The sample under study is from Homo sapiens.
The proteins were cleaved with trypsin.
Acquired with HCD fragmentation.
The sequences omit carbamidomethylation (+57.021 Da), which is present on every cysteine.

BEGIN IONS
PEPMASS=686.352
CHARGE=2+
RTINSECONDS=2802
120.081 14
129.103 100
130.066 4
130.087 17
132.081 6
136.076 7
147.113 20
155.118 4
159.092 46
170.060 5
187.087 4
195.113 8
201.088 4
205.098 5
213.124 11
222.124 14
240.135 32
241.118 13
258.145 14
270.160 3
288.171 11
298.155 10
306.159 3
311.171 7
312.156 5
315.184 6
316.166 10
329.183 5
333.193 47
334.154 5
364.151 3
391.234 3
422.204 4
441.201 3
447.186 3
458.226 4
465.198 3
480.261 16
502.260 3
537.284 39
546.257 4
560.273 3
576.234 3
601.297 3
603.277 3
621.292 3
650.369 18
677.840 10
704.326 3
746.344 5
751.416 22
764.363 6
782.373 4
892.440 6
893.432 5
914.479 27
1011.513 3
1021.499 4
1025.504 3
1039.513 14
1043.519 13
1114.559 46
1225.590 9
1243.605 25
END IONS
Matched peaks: y1 +K 147.113 | y2 +W 333.193 | y3 +F 480.261 | y4 +G 537.284 | y5 +L 650.369 | y6 +T 751.416 | y7 +Y 914.479 | y8 +E 1043.519 | y9 +A 1114.559 | y10 +E 1243.605 | b2 +KE 258.145 | b3 +A 329.183 | b4 +E 458.226 | b5 +Y 621.292 | b8 +TLG 892.440 | b9 +F 1039.513 | b10 +W 1225.590 | y1-18 129.103 | y1-17 130.087 | y2-18 315.184 | y2-17 316.166 | y8-18 1025.504 | b2-18 240.135 | b2-17 241.118 | b3-18 311.171 | b3-17 312.156 | b4-17 441.201 | b5-18 603.277 | b6-18 704.326 | b9-18 1021.499 | a9 1011.513 | p-17^2 677.840 | EA internal 201.088 | GF internal 205.098 | FW-28 internal 306.159 | FW internal 334.154 | AEY internal 364.151 | AEYT internal 465.198 | immonium F 120.081 | immonium Y 136.076 | immonium W 159.092
Candidate sequences:
1) KEAEYTLGFWK (prob. 0.99)
Chemical formula: C66H94N14O18 | Calculated mass: 1370.6871 Da | Explained intensity: 83% | Bonds covered: 10 of 10 | Source protein: Alsin (ALS2, Q96Q42) | Position in protein: 887-897